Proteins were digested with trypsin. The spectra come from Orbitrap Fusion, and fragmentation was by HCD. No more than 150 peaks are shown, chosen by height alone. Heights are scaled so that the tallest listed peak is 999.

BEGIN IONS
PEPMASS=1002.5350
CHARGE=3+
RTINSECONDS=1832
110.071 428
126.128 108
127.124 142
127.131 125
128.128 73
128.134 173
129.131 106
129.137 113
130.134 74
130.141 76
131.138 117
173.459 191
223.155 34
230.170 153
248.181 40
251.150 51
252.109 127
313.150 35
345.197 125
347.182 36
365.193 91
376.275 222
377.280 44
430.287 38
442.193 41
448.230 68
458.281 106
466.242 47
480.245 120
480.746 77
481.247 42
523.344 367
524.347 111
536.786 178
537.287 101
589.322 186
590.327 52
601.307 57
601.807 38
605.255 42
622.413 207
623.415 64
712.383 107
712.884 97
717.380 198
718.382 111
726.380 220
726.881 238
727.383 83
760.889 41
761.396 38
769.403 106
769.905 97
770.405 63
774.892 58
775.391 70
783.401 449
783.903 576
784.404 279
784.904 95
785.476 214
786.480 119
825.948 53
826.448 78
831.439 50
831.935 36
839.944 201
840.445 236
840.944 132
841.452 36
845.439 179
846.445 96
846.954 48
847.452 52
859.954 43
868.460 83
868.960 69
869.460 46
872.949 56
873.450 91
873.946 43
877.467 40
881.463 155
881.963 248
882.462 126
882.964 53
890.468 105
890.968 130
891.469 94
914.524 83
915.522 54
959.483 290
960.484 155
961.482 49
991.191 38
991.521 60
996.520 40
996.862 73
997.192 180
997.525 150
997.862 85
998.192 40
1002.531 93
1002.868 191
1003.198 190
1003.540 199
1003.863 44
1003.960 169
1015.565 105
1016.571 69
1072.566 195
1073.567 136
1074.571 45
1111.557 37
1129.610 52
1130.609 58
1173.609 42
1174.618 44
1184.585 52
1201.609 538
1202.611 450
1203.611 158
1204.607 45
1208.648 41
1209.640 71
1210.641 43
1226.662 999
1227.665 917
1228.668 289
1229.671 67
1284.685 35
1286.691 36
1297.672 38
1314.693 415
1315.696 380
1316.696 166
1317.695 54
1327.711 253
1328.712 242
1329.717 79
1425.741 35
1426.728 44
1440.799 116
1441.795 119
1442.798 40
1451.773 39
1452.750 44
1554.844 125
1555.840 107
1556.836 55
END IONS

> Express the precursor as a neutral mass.
Take the m/z, subtract 1.00728, multiply what remains by 3, and you get 3004.583 Da.

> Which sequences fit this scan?
- [TMT6plex]-DIMQQNLELHNLTPNTEYVFK[TMT6plex]: 0.99

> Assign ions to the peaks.
110.071 is Imm-H, 126.128 is reporter ion, 127.124 is reporter ion, 127.131 is reporter ion, 128.128 is reporter ion, 128.134 is reporter ion, 129.131 is reporter ion, 129.137 is reporter ion, 130.134 is reporter ion, 130.141 is reporter ion, 131.138 is reporter ion, 223.155 is int(LH-CO), 230.170 is tag ion, 251.150 is int(LH), 252.109 is int(HN), 313.150 is int(TPN), 345.197 is b1, 365.193 is int(LHN), 376.275 is y1, 377.280 is y1+i, 430.287 is a2, 442.193 is int(PNTE), 458.281 is b2, 466.242 is int(HNLT), 523.344 is y2, 524.347 is y2+i, 589.322 is b3, 590.327 is b3+i, 605.255 is int(PNTEY), 622.413 is y3, 623.415 is y3+i, 712.383 is y10-NH3^2, 712.884 is y10-NH3^2+i, 717.380 is b4, 718.382 is b4+i, 726.380 is b10^2, 726.881 is b10^2+i, 727.383 is b10^2+2i, 769.403 is y11-NH3^2, 769.905 is y11-NH3^2+i, 770.405 is y11-NH3^2+2i, 774.892 is b11-NH3^2, 775.391 is b11-NH3^2+i, 783.401 is b11^2, 783.903 is b11^2+i, 784.404 is b11^2+2i, 784.904 is b11^2+3i, 785.476 is y4, 786.480 is y4+i, 839.944 is b12^2, 840.445 is b12^2+i, 840.944 is b12^2+2i, 841.452 is b12^2+3i, 845.439 is b5, 846.445 is b5+i, 847.452 is b5+2i, 881.463 is b13-H2O^2, 881.963 is b13-H2O^2+i, 882.462 is b13-H2O^2+2i, 882.964 is b13-H2O^2+3i, 890.468 is b13^2, 890.968 is b13^2+i, 891.469 is b13^2+2i, 914.524 is y5, 915.522 is y5+i, 959.483 is b6, 960.484 is b6+i, 961.482 is b6+2i, 996.520 is precursor-H2O^3, 996.862 is precursor-H2O^3+i, 997.192 is precursor-H2O^3+2i, 997.525 is precursor-H2O^3+3i, 1002.531 is precursor^3, 1002.868 is precursor^3+i, 1003.198 is precursor^3+2i, 1003.540 is precursor^3+3i, 1015.565 is y6, 1016.571 is y6+i, 1072.566 is b7, 1073.567 is b7+i, 1074.571 is b7+2i, 1129.610 is y7, 1130.609 is y7+i, 1173.609 is a8, 1174.618 is a8+i, 1184.585 is b8-NH3, 1201.609 is b8, 1202.611 is b8+i, 1203.611 is b8+2i, 1204.607 is b8+3i, 1208.648 is y8-H2O, 1209.640 is y8-NH3, 1210.641 is y8-NH3+i, 1226.662 is y8, 1227.665 is y8+i, 1228.668 is y8+2i, 1229.671 is y8+3i, 1286.691 is a9, 1297.672 is b9-NH3, 1314.693 is b9, 1315.696 is b9+i, 1316.696 is b9+2i, 1317.695 is b9+3i, 1327.711 is y9, 1328.712 is y9+i, 1329.717 is y9+2i, 1440.799 is y10, 1441.795 is y10+i, 1442.798 is y10+2i, 1554.844 is y11, 1555.840 is y11+i, 1556.836 is y11+2i